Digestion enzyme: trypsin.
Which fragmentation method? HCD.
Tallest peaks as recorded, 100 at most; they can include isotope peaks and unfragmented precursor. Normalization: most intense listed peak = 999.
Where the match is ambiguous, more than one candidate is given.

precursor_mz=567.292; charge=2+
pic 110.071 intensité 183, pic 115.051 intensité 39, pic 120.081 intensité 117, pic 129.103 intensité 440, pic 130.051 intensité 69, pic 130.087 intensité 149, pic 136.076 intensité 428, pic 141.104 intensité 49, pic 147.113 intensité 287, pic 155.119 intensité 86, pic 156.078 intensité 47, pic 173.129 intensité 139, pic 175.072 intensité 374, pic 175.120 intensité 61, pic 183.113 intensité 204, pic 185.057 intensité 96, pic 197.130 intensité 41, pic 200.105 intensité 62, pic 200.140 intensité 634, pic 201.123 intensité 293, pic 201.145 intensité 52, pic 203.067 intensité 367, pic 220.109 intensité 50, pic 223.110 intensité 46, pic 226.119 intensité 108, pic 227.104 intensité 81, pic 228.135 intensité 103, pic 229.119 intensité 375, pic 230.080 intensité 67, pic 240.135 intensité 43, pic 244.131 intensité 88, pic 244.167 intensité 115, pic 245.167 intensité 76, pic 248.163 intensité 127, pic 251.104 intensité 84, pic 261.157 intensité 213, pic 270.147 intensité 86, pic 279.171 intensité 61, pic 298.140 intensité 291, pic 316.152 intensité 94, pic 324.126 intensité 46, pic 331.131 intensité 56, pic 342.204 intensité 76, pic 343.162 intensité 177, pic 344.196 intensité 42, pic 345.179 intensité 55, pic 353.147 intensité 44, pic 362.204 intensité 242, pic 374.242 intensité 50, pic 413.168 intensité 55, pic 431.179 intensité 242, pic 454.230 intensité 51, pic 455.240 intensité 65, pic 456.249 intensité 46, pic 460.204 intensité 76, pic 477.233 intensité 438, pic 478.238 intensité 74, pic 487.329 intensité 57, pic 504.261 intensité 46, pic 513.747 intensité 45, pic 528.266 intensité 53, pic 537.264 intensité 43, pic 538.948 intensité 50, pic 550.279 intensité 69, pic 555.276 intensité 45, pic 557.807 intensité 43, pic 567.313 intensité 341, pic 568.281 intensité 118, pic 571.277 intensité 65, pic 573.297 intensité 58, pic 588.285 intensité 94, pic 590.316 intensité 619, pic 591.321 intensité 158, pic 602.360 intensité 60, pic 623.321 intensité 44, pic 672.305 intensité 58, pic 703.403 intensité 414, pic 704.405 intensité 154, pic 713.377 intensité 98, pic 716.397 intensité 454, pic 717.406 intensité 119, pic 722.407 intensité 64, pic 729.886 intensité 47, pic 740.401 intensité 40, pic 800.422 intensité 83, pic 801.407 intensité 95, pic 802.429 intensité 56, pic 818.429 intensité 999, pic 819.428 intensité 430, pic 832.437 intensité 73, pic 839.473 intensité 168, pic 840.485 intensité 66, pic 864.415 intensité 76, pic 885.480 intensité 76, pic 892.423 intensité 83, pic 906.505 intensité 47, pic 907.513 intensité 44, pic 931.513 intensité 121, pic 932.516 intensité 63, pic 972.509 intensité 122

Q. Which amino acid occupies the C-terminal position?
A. K, that is, lysine.

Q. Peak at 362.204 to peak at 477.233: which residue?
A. Difference 115.029, in line with aspartate (D) (residue mass 115.027).

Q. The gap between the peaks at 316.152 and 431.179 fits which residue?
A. The observed gap, 115.027, agrees with the residue mass of aspartate (D), 115.027.

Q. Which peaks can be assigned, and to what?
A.
ion	m/z
y1	147.113
y2	248.163
y3	362.204
y4	477.233
y5	590.316
y6	703.403
y7	818.429
y8	931.513
b2	203.067
b3	316.152
b4	431.179
y1-H2O	129.103
y1-NH3	130.087
y3-H2O	344.196
y3-NH3	345.179
y4-NH3	460.204
y7-H2O	800.422
y7-NH3	801.407
b2-H2O	185.057
b3-H2O	298.140
b4-H2O	413.168
a2	175.072
int(SI-CO)	173.129
int(SI-H2O)	183.113
int(SI)	201.123
int(ID)	229.119
int(DN)	230.080
int(IDI)	342.204
int(IDN)	343.162
int(IIDN)	456.249
y4 13C	478.238
y5 13C	591.321
y6 13C	704.405
y7 13C	819.428
y8 13C	932.516

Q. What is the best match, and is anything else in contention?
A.
1. DSIDIIDNTK - very strong

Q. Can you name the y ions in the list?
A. y1, y2, y3, y4, y5, y6, y7 and y8.

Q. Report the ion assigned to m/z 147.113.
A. m/z 147.113 is identified as y1, representing the last residue (K), charge 1+.

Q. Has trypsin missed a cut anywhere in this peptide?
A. None present.